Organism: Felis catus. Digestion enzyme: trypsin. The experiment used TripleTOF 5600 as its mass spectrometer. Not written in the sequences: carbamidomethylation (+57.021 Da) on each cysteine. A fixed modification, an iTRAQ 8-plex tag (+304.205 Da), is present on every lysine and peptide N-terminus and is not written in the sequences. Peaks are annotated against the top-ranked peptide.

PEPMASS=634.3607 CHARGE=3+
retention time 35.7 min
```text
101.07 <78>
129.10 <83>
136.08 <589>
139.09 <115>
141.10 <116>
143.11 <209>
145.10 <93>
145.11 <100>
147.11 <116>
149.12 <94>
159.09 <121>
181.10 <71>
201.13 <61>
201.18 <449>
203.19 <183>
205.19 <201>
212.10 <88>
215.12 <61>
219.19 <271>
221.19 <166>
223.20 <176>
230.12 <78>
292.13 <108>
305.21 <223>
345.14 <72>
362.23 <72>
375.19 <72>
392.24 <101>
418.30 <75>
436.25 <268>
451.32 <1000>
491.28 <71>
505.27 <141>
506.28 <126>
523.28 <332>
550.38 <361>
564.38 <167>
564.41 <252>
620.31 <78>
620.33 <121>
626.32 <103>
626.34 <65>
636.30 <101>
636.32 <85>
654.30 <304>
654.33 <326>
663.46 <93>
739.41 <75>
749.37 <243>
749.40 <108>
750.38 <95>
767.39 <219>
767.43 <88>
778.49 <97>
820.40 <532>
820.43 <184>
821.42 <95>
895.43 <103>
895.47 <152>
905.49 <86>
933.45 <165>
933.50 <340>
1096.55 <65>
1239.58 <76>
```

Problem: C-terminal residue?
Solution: K = lysine.

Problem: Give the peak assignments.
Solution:
451.32  y_1 +K
564.41  y_2 +I
392.24  b_1 +S
506.28  b_2 +N
620.33  b_3 +N
749.37  b_4 +E
820.40  b_5 +A
933.50  b_6 +L
1096.55  b_7 +Y
136.08  immonium Y
305.21  whole tag

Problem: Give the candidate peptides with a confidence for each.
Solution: SNNEALYQLIK (0.90)

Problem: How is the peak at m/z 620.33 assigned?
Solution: Identity of m/z 620.33: b_3 - the first 3 residues (SNN), charge 1+.

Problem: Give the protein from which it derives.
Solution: AIG1-type G domain-containing protein (GIMAP8, A0ABI8AA40), residues 400 to 410.

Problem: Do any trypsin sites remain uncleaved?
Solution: The peptide contains none.

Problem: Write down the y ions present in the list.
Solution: y1 and y2.